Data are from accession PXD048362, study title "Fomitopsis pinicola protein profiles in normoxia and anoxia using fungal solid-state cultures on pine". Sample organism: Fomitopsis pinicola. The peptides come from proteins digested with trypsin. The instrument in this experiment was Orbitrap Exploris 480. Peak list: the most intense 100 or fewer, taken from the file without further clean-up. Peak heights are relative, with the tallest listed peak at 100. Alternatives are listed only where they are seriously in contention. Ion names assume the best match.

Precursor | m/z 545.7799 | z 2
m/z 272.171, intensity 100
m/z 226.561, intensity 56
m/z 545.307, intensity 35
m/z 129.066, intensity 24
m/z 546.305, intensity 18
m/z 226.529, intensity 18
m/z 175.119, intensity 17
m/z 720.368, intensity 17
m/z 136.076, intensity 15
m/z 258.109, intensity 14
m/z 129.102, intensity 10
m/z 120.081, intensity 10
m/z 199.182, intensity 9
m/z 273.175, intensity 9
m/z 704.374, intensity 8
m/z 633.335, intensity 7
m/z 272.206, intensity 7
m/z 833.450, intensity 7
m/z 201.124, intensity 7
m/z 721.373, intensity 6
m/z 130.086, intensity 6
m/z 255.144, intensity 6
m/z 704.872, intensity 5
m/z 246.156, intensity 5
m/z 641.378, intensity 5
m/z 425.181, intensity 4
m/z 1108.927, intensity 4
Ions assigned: 120.08 imm. F, 129.07 b2, 175.12 y1, 201.12 int. LS, 255.14 y2-17, 258.11 b3, 272.17 y2, 273.18 y2+i, 633.34 y5, 720.37 y6, 721.37 y6+i, 833.45 y7
Rank 1: GAELSFVDPR
Confidence: very high, 99%
Modifications: none
Chemical formula: C48H75N13O16
Monoisotopic mass: 1089.5455 Da
Precursor mass error: -0.2 ppm
Explained intensity: 52%
Precursor neutral mass: 1089.545 Da
Order taken from the database: G1-A2, F6-D8